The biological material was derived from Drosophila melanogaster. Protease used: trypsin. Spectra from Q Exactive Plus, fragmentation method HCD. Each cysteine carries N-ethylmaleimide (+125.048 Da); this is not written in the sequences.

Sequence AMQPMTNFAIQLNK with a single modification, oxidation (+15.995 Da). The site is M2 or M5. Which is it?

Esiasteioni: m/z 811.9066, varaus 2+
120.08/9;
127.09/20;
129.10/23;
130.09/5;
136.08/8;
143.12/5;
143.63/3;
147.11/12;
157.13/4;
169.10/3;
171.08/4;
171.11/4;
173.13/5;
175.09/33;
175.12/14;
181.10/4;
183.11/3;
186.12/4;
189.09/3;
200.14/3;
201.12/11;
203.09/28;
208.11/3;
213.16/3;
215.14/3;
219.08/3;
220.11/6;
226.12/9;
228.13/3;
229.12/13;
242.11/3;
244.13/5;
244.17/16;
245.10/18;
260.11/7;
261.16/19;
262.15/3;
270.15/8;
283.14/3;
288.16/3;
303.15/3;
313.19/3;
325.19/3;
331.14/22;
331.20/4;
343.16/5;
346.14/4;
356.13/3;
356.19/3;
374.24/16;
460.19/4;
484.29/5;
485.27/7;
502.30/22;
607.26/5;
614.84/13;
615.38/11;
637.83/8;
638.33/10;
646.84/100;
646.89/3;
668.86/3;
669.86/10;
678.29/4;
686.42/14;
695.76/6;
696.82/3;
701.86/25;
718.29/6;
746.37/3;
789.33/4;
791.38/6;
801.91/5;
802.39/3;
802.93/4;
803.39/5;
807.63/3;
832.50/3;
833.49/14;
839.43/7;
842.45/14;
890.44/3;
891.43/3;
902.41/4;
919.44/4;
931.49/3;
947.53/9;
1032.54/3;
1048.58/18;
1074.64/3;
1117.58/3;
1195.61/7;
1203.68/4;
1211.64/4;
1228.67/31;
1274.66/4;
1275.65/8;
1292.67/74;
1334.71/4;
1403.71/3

AMQPM(+15.99)TNFAIQLNK, modified at M5. Supporting ion data: b2 at 203.09, y11++ at 646.84 and y11 at 1292.67. Fit: M5, not M2.

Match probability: 0.99
Identified fragments: F immonium = 120.08, y1-H2O = 129.10, y1-NH3 = 130.09, y1 = 147.11, a2 = 175.09, int. LN-CO = 200.14, b2 = 203.09, int. QP = 226.12, int. LN = 228.13, y2-NH3 = 244.13, int. PM(+15.99) = 245.10, int. MQ = 260.11, y2 = 261.16, a3 = 303.15, int. AIQ = 313.19, b3 = 331.14, int. PM(+15.99)T = 346.14, int. QLN = 356.19, y3 = 374.24, int. PM(+15.99)TN = 460.19, y4-H2O = 484.29, y4-NH3 = 485.27, y4 = 502.30, int. PM(+15.99)TNF = 607.26, y11-CH4SO++ = 614.84, y5 = 615.38, y11-H2O++ = 637.83, y11-NH3++ = 638.33, y11++ = 646.84, int. PM(+15.99)TNFA = 678.29, y6 = 686.42, y12-H2O++ = 701.86, precursor-NH3++ = 803.39, y7 = 833.49, y8 = 947.53, y9 = 1048.58, y10 = 1195.61, y11-CH4SO = 1228.67, y11-H2O = 1274.66, y11-NH3 = 1275.65, y11 = 1292.67, y12-NH3 = 1403.71